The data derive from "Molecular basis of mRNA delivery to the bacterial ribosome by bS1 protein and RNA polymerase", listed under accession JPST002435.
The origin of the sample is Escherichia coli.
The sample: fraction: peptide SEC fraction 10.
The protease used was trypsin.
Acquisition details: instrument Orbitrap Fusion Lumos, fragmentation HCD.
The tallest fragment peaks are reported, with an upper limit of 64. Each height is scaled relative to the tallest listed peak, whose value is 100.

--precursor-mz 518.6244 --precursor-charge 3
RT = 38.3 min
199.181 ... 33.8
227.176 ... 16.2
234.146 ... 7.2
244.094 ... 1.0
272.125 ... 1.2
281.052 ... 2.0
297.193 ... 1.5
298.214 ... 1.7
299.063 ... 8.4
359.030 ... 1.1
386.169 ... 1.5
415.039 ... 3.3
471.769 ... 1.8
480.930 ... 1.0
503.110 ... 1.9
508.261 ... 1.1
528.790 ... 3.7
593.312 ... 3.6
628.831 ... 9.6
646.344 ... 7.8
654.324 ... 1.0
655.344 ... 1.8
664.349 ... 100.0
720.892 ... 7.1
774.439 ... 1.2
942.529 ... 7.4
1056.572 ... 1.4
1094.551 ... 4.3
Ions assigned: y2 (234.146); y6 (646.344); y7 (774.439); y9 (942.529); y9²⁺ (471.769); y10 (1056.572); y10²⁺ (528.790); y11²⁺ (593.312); y12²⁺ (628.831); y13²⁺ (664.349); y14²⁺ (720.892); y14³⁺ (480.930); b2 (227.176); b3 (298.214); y13-H2O²⁺ (655.344); a2 (199.181); internal EN (244.094); internal AAE (272.125); internal PAK (297.193); internal AAEN (386.169)
What it could be:
1. LIAAENPAKPLSDSK	99%
Error: +3.4 ppm | Intensity explained: 90% | Backbone bonds with an ion: 9 of 14 | Organism: Escherichia coli | Observed mass: 1552.851 Da | Residues whose order the peaks leave open: P7-A8, P10-D13, S14-K15